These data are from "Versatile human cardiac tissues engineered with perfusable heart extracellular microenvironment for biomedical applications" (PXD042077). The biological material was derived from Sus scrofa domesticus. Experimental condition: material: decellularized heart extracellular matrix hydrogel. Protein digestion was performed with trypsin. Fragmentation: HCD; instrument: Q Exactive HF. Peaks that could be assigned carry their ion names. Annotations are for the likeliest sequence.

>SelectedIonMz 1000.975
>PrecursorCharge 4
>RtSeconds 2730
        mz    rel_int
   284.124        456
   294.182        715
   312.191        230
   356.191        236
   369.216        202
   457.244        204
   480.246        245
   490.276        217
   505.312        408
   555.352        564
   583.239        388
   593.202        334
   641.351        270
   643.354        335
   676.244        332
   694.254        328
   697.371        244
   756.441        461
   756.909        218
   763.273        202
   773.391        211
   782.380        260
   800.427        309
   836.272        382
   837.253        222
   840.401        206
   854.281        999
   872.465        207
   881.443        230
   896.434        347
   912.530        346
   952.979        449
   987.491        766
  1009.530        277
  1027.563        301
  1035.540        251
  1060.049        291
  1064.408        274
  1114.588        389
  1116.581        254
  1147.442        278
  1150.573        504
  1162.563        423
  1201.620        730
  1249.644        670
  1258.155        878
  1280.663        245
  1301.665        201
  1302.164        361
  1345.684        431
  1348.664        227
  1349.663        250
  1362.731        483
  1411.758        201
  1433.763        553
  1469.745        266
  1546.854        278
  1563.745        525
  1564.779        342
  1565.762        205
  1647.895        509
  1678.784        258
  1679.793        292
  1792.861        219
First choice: unknown
Precursor neutral mass: 3999.871 Da